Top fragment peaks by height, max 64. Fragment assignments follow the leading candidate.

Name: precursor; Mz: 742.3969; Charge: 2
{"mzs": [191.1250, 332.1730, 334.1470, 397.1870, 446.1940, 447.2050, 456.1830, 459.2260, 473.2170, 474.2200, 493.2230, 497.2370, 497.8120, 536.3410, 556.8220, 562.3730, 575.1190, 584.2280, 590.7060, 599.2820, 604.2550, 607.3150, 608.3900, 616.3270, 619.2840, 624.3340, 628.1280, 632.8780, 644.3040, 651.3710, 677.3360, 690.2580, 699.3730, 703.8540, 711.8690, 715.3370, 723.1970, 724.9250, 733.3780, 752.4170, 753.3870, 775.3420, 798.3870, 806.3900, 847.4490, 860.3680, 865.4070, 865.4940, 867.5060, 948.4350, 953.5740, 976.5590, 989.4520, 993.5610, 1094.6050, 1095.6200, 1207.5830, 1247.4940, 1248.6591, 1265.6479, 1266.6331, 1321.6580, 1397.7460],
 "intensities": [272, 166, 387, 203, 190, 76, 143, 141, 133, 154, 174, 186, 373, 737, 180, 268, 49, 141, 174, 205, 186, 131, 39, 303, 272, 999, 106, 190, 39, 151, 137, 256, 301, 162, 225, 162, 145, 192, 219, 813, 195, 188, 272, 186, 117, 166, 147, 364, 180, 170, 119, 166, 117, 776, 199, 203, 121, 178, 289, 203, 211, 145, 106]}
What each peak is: y4 (536.34); y5 (651.37); y6 (752.42); y7 (865.49); y8 (993.56); y9 (1094.61); b6 (619.28); b9 (948.44); y11-17 (1248.66); y11-18(2+) (624.33); b5-18 (473.22); b7-17 (715.34); parent-18(2+) (733.38)
Candidate: AFGNTQLTDYIIK
Estimated confidence: firm
PTMs: none
Elemental formula: C68H106N16O21
Precursor error: +5.0 ppm
Peptide ends: one end was not made by the enzyme

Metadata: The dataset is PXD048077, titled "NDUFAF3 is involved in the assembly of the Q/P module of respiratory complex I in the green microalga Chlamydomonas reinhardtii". Source species: Chlamydomonas reinhardtii. Enzymatic digestion was performed using trypsin. These spectra were measured on Q Exactive.